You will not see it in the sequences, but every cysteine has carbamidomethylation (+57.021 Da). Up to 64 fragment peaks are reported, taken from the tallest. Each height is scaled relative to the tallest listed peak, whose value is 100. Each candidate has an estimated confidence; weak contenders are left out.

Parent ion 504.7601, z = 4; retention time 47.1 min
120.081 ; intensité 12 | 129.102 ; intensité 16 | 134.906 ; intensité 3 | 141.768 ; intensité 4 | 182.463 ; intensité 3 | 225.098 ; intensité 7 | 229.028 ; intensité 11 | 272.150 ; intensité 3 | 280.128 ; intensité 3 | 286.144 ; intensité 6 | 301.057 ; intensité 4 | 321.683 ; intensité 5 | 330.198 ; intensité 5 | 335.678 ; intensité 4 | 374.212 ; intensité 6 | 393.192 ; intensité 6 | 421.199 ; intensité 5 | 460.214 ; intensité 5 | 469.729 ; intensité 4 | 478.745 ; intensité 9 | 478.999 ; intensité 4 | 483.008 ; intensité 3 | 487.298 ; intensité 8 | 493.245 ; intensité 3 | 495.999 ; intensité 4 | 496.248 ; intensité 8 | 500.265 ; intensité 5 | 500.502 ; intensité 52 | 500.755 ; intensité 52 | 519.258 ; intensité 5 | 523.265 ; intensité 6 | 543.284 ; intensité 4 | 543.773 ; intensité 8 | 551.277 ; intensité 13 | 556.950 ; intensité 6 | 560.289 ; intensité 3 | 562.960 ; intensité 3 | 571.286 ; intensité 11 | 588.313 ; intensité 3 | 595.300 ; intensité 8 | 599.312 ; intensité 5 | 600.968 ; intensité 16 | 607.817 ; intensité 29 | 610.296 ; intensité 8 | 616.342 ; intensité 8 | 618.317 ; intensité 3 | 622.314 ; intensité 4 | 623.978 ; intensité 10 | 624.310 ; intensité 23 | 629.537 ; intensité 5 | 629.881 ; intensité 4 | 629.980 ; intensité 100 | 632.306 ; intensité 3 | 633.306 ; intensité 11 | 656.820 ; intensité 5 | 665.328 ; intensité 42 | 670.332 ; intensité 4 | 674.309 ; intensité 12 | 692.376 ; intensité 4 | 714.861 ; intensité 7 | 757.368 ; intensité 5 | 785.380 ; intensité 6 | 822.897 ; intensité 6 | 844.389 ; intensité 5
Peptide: KSRSEVDLTRSFSFRNS, probability 99%
Formula: C85H138N28O29 | Intensity explained: 63% | Protein: GMP reductase 2 (GMPR2, Q9P2T1) | Taxon: Homo sapiens | Precursor neutral mass: 2015.011 Da | Residues the ladder does not order: S4-E5, F14-S17
Fragment assignments:
| m/z | ion |
|---|---|
| 629.980 | y16+++ |
| 500.755 | y8++ |
| 500.502 | parent-NH3++++ |
| 665.328 | y11++ |
| 607.817 | y10++ |
| 600.968 | y15+++ |
| 551.277 | y9++ |
| 120.081 | Imm-F |
| 571.286 | b5-NH3 |
| 610.296 | y5 |
| 714.861 | y12++ |
| 785.380 | b7-NH3 |
| 523.265 | y4 |
| 286.144 | b5-NH3++ |
| 822.897 | y14++ |
| 393.192 | b7-NH3++ |
| 656.820 | y11-NH3++ |
| 757.368 | y6 |
| 500.265 | parent-H2O++++ |
| 460.214 | internal SRSE |
| 844.389 | y7 |
| 599.312 | y10-NH3++ |
| 335.678 | b6-NH3++ |
| 588.313 | b5 |

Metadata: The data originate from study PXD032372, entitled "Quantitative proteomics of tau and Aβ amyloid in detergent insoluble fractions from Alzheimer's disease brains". organism=Homo sapiens. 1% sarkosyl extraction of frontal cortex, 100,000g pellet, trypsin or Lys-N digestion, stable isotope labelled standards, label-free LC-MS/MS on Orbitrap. Conditions of this sample: material: frontal cortex; clinical group: Alzheimer's disease. The sample was digested using Lys-N. Fragment spectra were generated by HCD and measured on Orbitrap Eclipse.